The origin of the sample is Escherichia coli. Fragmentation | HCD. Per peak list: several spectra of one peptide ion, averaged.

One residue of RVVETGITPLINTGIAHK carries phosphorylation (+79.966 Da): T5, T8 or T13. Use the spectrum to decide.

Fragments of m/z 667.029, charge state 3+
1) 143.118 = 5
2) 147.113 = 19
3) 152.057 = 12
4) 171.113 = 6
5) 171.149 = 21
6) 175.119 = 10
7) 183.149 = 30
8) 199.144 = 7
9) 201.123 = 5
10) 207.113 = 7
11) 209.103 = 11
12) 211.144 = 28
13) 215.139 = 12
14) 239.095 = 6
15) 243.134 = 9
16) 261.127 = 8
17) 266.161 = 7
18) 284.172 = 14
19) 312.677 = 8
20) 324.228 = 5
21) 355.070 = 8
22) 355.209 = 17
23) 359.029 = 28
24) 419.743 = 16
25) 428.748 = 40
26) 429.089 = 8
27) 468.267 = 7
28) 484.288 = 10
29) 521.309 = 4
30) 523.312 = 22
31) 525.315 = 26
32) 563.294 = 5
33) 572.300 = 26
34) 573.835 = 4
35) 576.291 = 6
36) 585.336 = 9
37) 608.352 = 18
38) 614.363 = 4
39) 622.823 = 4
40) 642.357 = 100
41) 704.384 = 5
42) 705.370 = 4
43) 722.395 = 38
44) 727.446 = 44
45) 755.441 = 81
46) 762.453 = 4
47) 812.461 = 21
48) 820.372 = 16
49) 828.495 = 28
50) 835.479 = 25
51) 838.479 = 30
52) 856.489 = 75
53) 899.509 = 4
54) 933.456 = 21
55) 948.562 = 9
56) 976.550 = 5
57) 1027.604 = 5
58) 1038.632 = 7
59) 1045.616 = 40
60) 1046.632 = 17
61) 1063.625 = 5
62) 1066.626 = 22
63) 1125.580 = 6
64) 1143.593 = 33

The modification is placed on T13, which gives RVVETGITPLINT[+79.9663]GIAHK. A fit to b8++ at 428.748, b8+ at 856.489 and y10+ at 1143.593 is obtained with T13 and not with T8. Compatible with b6+ at 642.357, b7+ at 755.441 and b8+ at 856.489: T13. Not compatible: T5.

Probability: 99%
Peaks accounted for: 143.118 int. GI-CO | 147.113 y1+ | 171.113 int. GI | 171.149 int. VV-CO | 183.149 int. PL-CO | 199.144 int. VV | 209.103 int. AH | 211.144 int. PL | 215.139 int. IT | 266.161 y2-H2O+ | 284.172 y2+ | 312.677 b6-H2O++ | 324.228 int. PLI | 355.209 y3+ | 419.743 b8-H2O++ | 428.748 b8++ | 468.267 b9-H2O++ | 484.288 b4+ | 523.312 y10-H3PO4++ | 525.315 y5+ | 563.294 y10-H2O++ | 572.300 y10++ | 573.835 y11-H3PO4++ | 585.336 b5+ | 608.352 y6-H3PO4+ | 614.363 a6+ | 622.823 y11++ | 642.357 b6+ | 722.395 y7-H3PO4+ | 727.446 a7+ | 755.441 b7+ | 820.372 y7+ | 828.495 a8+ | 835.479 y8-H3PO4+ | 838.479 b8-H2O+ | 856.489 b8+ | 933.456 y8+ | 948.562 y9-H3PO4+ | 1038.632 a10+ | 1045.616 y10-H3PO4+ | 1046.632 y10-H3PO4+ M+1 | 1066.626 b10+ | 1125.580 y10-H2O+ | 1143.593 y10+